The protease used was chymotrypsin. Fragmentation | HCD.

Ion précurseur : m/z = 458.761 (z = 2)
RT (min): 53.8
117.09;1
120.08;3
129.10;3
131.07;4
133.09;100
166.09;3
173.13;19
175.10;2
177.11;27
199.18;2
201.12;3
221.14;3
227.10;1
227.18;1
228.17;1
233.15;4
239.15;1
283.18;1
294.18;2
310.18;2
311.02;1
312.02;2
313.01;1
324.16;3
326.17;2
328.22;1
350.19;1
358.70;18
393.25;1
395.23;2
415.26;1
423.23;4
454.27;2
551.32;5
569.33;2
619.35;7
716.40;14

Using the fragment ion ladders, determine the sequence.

The precursor's neutral mass is 915.507 Da, given m/z 458.761 and charge 2+.

y series, C-terminal residue first, counted from water plus a proton (19.018):
y1 166.09: +147.07 = F
y2 294.18: +128.09 = K
y3 393.25: +99.07 = V
y5 619.35: +226.10 = perhaps E + P (order unknown)
y6 716.40: +97.05 = P
Beyond the last y ion, up to the whole peptide (MH+): 200.11 = perhaps L/I + S, or T + V (order unknown)

b ladder, read from the N-terminal end, beginning with a proton (1.007):
b2 201.12: +200.11 = perhaps L/I + S, or T + V (order unknown)
b4 395.23: +194.11 = a mass that would fit P + P

From b 395.23, y 619.35 and the neutral mass: 97.06 = P
From b 395.23, y 393.25 and the neutral mass: 129.04 = E

From these steps alone: <200.11>PPEVKF.

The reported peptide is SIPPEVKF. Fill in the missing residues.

Gap 200.11 -> SI (200.116)
The peptide's calculated mass is 915.507 Da.

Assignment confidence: very high
Peaks accounted for: y1 166.09, y2 294.18, y3 393.25, y5 619.35, y5++ 310.18, y6 716.40, y6++ 358.70, b2 201.12, b4 395.23, y6-NH3++ 350.19, a2 173.13, int. PPE 324.16, int. PEV 326.17, int. PPEV 423.23, int. PEVK 454.27, int. PPEVK 551.32, immonium F 120.08